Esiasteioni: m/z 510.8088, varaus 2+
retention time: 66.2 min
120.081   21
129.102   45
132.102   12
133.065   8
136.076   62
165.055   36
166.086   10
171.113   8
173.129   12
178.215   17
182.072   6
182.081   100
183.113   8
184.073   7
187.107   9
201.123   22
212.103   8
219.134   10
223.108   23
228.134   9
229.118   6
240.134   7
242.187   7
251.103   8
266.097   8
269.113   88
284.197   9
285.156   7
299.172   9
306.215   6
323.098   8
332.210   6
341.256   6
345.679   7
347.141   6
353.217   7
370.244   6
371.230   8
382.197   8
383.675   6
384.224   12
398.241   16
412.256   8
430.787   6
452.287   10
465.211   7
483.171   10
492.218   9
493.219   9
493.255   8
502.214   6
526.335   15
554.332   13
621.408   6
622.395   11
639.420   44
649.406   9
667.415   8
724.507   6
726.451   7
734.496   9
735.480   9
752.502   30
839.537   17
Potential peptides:
1) KVANIILSY | low, 45%
2) IKVQGILSY | low, 40%
Another sequence also explains some of the peaks.
What each peak is for the leading candidate:
imm. Y: 136.076
int(VA): 171.113
int(LS-CO): 173.129
y1: 182.081
int(LS-H2O): 183.113
int(LS): 201.123
int(NI): 228.134
y2-H2O: 251.103
y2: 269.113
int(VAN): 285.156
int(ANI): 299.172
y3: 382.197
int(VANI): 398.241
int(ANII): 412.256
b5: 526.335
b6-H2O: 621.408
b6-NH3: 622.395
b6: 639.420
a7: 724.507
b7-H2O: 734.496
b7-NH3: 735.480
b7: 752.502
b8: 839.537

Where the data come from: The sample derives from Homo sapiens. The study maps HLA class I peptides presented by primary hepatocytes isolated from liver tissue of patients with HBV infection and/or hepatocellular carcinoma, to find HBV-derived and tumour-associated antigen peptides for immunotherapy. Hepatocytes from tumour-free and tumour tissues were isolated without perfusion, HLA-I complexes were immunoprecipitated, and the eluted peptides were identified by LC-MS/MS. The sample: extract: HLA-I bound peptides (immunoprecipitation). Which protease was used? None; the peptides were measured undigested. MS instrument: Orbitrap Fusion Lumos | fragmentation: HCD.